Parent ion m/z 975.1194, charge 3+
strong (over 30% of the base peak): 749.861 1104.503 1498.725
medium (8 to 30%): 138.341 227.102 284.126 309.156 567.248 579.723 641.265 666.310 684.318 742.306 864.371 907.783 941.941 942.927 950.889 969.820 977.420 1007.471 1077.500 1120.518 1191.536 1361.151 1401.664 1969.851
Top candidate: EEPQTVPEMPGETPPLSPIDMESQER, probable
PTMs: none; Formula: C123H195N31O47S2; Precursor mass error: +3.4 ppm; Share of listed intensity explained: 71%; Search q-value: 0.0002; From protein: Transcription factor Jun (JUN, P05412)
Peak labels: {"internal EP": 227.102, "internal PGE": 284.126, "b5-H2O+": 567.248, "internal PEMPGE": 641.265, "b6-H2O+": 666.310, "b6+": 684.318, "y13++": 749.861, "y17++": 941.941, "y18++": 1007.471, "y9+": 1104.503, "y20++": 1120.518, "y10+": 1191.536, "y12+": 1401.664, "y13+": 1498.725}

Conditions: The sample comes from Homo sapiens. The study asks how the deubiquitinase JOSD2 promotes non-small cell lung cancer growth, and it identifies LKB1 as a substrate whose kinase activity JOSD2 suppresses. The sample: material: cell lysate affinity pull-down. Protein digestion was performed with trypsin. Acquired on Q Exactive Plus with HCD.